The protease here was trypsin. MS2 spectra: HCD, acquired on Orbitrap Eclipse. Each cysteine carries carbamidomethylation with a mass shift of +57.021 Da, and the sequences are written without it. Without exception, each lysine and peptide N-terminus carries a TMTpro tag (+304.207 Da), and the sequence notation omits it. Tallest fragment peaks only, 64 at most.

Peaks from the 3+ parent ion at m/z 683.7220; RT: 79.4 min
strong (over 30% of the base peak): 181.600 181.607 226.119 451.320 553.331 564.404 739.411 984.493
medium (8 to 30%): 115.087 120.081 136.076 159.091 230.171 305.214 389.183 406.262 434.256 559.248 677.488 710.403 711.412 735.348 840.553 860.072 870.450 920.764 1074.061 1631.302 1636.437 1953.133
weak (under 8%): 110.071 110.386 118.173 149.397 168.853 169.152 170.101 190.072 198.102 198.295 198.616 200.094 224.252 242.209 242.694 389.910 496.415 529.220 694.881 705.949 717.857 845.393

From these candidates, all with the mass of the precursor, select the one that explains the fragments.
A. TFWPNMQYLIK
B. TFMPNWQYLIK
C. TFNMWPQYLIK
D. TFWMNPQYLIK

Answer D: TFWMNPQYLIK.

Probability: 99%
Fragment ions: 120.081 -> imm. F; 136.076 -> imm. Y; 159.091 -> imm. W; 226.119 -> PQ internal; 305.214 -> intact tag; 389.183 -> PQY internal; 406.262 -> b(1); 451.320 -> y(1); 529.220 -> WMNP internal; 553.331 -> b(2); 564.404 -> y(2); 677.488 -> y(3); 711.412 -> a(3); 739.411 -> b(3); 840.553 -> y(4); 870.450 -> b(4); 984.493 -> b(5)